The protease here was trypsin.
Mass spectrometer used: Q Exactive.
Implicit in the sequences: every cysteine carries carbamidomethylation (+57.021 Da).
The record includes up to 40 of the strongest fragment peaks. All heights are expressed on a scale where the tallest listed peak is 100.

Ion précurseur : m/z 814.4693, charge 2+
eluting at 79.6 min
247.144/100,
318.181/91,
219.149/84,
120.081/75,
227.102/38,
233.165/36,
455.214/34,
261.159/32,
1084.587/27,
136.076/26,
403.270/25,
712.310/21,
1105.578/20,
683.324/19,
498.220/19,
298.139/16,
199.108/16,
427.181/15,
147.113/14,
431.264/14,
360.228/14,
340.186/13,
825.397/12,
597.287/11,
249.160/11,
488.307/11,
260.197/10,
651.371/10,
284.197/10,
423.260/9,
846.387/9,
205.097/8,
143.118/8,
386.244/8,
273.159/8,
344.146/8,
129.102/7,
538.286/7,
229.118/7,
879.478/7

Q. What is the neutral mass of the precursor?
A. 1626.924 Da, which is the difference m/z − 1.00728 multiplied by 2.

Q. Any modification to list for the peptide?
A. No, nothing to report.

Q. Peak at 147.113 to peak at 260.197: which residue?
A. That is a gap of 113.084, so it matches leucine or isoleucine (L/I) (residue mass 113.084).

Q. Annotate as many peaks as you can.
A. 120.08 imm. F, 129.10 y1-H2O, 147.11 y1, 233.17 a2, 260.20 y2, 261.16 b2, 284.20 GIL internal, 298.14 PEA internal, 318.18 b3, 340.19 LPE internal, 403.27 a4, 427.18 PEAE internal, 431.26 b4, 488.31 y4, 498.22 PEAEA internal, 597.29 PEAEAV internal, 1084.59 y10

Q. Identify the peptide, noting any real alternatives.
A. IFGILPEAEAVDLIK (99%)

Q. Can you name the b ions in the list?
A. b2, b3 and b4.

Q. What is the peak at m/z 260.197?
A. m/z 260.197 corresponds to y2, i.e. the last 2 residues (IK), charge 1+.

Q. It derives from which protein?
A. Pyruvate ferredoxin/flavodoxin oxidoreductase family protein (TDE_0665, Q73PY0), residues 577 to 591.